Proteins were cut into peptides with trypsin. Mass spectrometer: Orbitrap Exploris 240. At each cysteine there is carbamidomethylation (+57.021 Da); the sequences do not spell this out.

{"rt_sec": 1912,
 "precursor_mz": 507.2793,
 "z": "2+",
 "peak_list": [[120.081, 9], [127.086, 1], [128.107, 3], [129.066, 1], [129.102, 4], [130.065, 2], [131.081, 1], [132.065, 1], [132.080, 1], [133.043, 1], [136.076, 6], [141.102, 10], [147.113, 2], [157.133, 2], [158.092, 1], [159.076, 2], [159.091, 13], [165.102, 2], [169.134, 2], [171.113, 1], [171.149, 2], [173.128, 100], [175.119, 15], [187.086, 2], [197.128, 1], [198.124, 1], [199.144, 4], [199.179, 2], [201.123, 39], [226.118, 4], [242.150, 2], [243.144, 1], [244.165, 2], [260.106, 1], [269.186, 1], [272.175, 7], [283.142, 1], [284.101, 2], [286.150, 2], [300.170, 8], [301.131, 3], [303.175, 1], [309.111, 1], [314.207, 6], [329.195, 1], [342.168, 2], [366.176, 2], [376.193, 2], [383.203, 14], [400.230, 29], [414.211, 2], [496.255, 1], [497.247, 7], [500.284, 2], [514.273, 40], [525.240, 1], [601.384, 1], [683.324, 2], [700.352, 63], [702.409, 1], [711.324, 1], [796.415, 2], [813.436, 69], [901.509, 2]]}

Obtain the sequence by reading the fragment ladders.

Precursor m/z = 507.2793, charge = 2+, neutral mass = 1012.544 Da.

Stepping through the y ions from the C-terminus, beginning from water plus a proton (19.018):
y1 175.119: +156.101 = R
y2 303.175: +128.056 = Q
y3 400.230: +97.055 = P
y4 514.273: +114.043 = N
y5 700.352: +186.079 = W
y6 813.436: +113.084 = L/I
What remains between the final y ion and the whole peptide (MH+)? 200.12 = possibly L/I + S, or T + V

Series: b; read from: N-terminus; start: a proton (1.007):
b2 201.123: +200.116 = possibly L/I + S, or T + V
b3 314.207: +113.084 = L/I
b4 500.284: +186.077 = W

Result: {200.116}LWNPQR, incomplete where a mass is shown. Read L as L or I.

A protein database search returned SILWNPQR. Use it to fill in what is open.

SI weighs 200.116, for the gap of 200.116.
Its calculated mass is 1012.545 Da, and the precursor gives 1012.544.

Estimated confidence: confident
Labelled peaks:
| m/z | ion |
|---|---|
| 158.092 | y_1-NH3 |
| 159.091 | imm W |
| 173.128 | a_2 |
| 175.119 | y_1 |
| 198.124 | int. PQ-CO |
| 201.123 | b_2 |
| 226.118 | int. PQ |
| 272.175 | int. LW-CO |
| 286.150 | y_2-NH3 |
| 300.170 | int. LW |
| 301.131 | int. WN |
| 303.175 | y_2 |
| 314.207 | b_3 |
| 342.168 | y_5-NH3++ |
| 383.203 | y_3-NH3 |
| 400.230 | y_3 |
| 414.211 | int. LWN |
| 497.247 | y_4-NH3 |
| 500.284 | b_4 |
| 514.273 | y_4 |
| 683.324 | y_5-NH3 |
| 700.352 | y_5 |
| 796.415 | y_6-NH3 |
| 813.436 | y_6 |